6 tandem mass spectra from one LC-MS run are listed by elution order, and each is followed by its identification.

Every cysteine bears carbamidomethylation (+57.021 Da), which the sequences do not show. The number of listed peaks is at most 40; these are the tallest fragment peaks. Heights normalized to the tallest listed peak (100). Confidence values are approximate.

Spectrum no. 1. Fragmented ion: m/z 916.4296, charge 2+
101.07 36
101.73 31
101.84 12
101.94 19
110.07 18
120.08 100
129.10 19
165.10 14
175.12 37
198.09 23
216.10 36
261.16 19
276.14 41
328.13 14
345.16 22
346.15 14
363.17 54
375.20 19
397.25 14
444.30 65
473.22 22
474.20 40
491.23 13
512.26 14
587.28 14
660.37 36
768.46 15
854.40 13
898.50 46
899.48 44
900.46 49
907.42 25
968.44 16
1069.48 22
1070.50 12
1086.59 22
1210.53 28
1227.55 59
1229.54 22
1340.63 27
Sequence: QSFQLGTTNNNNHNNK at M+1
Confidence in the match: 0.99
Formula: C74H115N27O28
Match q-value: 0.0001
Protein match: FG-nucleoporin (CAALFM_C403850WA, A0A1D8PLY0)
Location: 99-114
Precursor neutral mass: 1830.845 Da (M+1 peak)
Fragment annotation:
y2: 261.16
y3: 375.20
y4: 512.26
y7: 854.40
y8: 968.44
y9: 1069.48
y11: 1227.55
y12: 1340.63
b2: 216.10
b3: 363.17
b4: 491.23
y1-18: 129.10
y11-17: 1210.53
b2-18: 198.09
b3-18: 345.16
b3-17: 346.15
b4-18: 473.22
b4-17: 474.20
b5-17: 587.28
a1: 101.07
precursor-17^2: 907.42
int(FQ): 276.14
imm H: 110.07
imm F: 120.08

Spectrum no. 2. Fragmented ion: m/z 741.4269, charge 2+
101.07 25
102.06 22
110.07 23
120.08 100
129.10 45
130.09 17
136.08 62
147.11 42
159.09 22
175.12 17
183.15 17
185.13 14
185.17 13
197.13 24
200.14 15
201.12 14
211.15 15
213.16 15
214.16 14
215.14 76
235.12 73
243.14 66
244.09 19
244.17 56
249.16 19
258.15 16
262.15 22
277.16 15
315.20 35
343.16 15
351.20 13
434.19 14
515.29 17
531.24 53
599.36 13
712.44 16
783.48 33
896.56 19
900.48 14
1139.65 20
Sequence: ELVDQLALNAVAPK at M+1
Confidence in the match: 0.99
Formula: C66H113N17O21
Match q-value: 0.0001
Protein match: Gcn1p (GCN1, A0A1D8PIR2)
Location: 2271-2284
Precursor neutral mass: 1480.839 Da (M+1 peak)
Fragment annotation:
y1: 147.11
y2: 244.17
y3: 315.20
y6: 599.36
y7: 712.44
y8: 783.48
y9: 896.56
y11: 1139.65
b2: 243.14
y1-18: 129.10
y1-17: 130.09
a1: 102.06
a2: 215.14
int(VDQ): 343.16
imm Q: 101.07

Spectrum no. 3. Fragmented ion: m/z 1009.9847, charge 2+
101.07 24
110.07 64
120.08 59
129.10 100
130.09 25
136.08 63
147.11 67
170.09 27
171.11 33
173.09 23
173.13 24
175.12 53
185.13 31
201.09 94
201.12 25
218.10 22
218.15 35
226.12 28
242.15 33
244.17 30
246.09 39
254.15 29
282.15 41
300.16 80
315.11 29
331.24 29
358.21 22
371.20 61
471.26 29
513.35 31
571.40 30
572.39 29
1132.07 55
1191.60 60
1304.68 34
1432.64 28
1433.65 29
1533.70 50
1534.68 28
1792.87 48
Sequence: EAVALTGDDDDDDIAAVIAK at M+2
Confidence in the match: 0.90
Formula: C84H137N21O36
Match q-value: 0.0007
Protein match: ATP-binding cassette long-chain fatty acid transporter (PXA1, A0A1D8PRN3)
Location: 434-453
Precursor neutral mass: 2017.955 Da (M+2 peak)
Fragment annotation:
y1: 147.11
y2: 218.15
y3: 331.24
y6: 572.39
y14: 1432.64
y15: 1533.70
b2: 201.09
b3: 300.16
b4: 371.20
y1-18: 129.10
y1-17: 130.09
y2-17: 201.12
b3-18: 282.15
a2: 173.09
int(AVA): 242.15
y14 isotope: 1433.65

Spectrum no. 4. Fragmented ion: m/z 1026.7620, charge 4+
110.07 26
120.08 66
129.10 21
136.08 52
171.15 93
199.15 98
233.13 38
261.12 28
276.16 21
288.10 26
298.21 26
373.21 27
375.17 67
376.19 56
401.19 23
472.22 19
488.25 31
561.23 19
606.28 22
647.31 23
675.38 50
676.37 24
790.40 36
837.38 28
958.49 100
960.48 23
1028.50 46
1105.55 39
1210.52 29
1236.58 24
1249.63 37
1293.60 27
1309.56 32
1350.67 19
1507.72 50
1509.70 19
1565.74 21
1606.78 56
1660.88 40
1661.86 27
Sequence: VVVADIDHTNNDVDVPYNIEGYPTLLMFPAN(+0.98)GKVDEK at M+1
Confidence in the match: 0.90
Formula: C183H280N44O61S
Protein match: protein disulfide-isomerase (PDI1, A0A1D8PR99)
Location: 448-484
Precursor neutral mass: 4103.019 Da (M+1 peak)
Fragment annotation:
y2: 276.16
y6: 675.38
y7: 790.40
y9: 958.49
y10: 1105.55
y11: 1236.58
y13^3: 488.25
y15: 1660.88
b2: 199.15
b3: 298.21
b12: 1293.60
b12^2: 647.31
b14: 1507.72
b15: 1606.78
y1-18: 129.10
a2: 171.15
int(PY-28): 233.13
int(PY): 261.12
int(PYN): 375.17
imm H: 110.07
imm F: 120.08
imm Y: 136.08

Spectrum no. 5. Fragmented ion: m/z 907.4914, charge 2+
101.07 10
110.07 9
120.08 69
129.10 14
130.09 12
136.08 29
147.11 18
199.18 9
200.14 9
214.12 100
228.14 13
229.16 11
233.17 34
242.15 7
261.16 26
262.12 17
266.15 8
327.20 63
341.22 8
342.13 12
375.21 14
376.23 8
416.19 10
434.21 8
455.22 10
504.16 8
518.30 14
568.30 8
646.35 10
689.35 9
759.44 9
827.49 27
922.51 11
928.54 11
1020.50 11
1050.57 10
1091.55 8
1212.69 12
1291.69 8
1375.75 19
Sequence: FLFNLQQYLQSQGVK at M+1
Confidence in the match: 0.98
Formula: C85H129N21O23
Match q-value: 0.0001
Protein match: Ifg3p (IFG3, A0A1D8PMX7)
Location: 145-159
Precursor neutral mass: 1812.968 Da (M+1 peak)
Fragment annotation:
y1: 147.11
y5: 518.30
y6: 646.35
y7: 759.44
y8: 922.51
y9: 1050.57
y11: 1291.69
b2: 261.16
y1-18: 129.10
y1-17: 130.09
y2-17: 229.16
a2: 233.17
int(LFN): 375.21
imm Q: 101.07
imm F: 120.08
imm Y: 136.08

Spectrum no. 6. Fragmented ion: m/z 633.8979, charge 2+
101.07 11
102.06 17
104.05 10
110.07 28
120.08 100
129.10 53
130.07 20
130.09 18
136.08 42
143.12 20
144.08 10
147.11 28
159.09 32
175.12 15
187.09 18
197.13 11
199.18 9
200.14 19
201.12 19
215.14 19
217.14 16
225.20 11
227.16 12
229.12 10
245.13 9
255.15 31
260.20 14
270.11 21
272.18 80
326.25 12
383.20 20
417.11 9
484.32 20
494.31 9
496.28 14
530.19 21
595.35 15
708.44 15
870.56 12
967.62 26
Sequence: WIPGDLIVLLK
Confidence in the match: 0.85
Runners-up: other, probability 0.15
Formula: C63H103N13O14
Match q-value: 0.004
Protein match: DnaJ-related protein SCJ1 (CAALFM_C601460CA, A0A1D8PPM1)
Location: 261-271
Precursor neutral mass: 1265.781 Da
Peptide ends: one end was not made by the enzyme
Fragment annotation:
y1: 147.11
y2: 260.20
y8: 870.56
y9: 967.62
y9^2: 484.32
y1-18: 129.10
y1-17: 130.09
a2: 272.18
int(PGD): 270.11
int(LIV): 326.25
int(IPGD): 383.20
int(PGDLI): 496.28
int(PGDLIV): 595.35
imm W: 159.09

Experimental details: This one is from Candida albicans. Sample details: material: isolated mitochondria; extract: FASP trypsin digest. Cleaved with trypsin. Recorded with HCD fragmentation (instrument: LTQ Orbitrap Elite).